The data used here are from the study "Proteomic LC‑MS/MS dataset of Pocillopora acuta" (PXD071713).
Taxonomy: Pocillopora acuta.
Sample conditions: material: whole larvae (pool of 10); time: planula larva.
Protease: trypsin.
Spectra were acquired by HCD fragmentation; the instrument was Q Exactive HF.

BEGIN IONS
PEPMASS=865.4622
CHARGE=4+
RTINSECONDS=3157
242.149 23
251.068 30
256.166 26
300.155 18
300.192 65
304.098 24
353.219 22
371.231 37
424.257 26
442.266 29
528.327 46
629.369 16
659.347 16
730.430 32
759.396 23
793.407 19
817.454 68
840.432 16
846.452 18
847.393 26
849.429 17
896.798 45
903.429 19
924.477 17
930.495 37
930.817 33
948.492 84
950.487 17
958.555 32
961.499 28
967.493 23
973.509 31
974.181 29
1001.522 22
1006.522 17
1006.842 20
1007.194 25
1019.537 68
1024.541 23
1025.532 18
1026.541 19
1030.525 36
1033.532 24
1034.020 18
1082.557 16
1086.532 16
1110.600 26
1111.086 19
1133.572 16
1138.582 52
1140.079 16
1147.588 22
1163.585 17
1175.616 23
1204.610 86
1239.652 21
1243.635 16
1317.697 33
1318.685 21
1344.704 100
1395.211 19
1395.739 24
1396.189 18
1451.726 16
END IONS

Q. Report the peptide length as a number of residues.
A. Residue count: 33.

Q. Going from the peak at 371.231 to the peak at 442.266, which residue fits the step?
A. The separation is 71.035, consistent with alanine (A) at residue mass 71.037.

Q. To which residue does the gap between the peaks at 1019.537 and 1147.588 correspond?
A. With a residue mass of 128.059, glutamine (Q) matches the gap of 128.051.

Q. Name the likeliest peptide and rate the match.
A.
* SVLAAVETPIEEGLKIEAYQLGQAMSTTPGAKR [near certain]

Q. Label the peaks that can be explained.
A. 528.327 [y5]; 629.369 [y6]; 730.430 [y7]; 817.454 [y8]; 948.492 [y9]; 1019.537 [y10]; 1147.588 [y11]; 1204.610 [y12]; 1317.697 [y13]; 659.347 [y13^2]; 840.432 [y16^2]; 961.499 [y18^2]; 1025.532 [y19^2]; 1344.704 [y25^2]; 896.798 [y25^3]; 1395.211 [y26^2]; 930.495 [y26^3]; 973.509 [y27^3]; 1006.522 [y28^3]; 300.192 [b3]; 371.231 [b4]; 442.266 [b5]; 1110.600 [b11]; 1239.652 [b12]; 1001.522 [y10-H2O]; 353.219 [b4-H2O]; 424.257 [b5-H2O]; 242.149 [int. QL]; 256.166 [int. LAA]; 300.155 [int. AVE]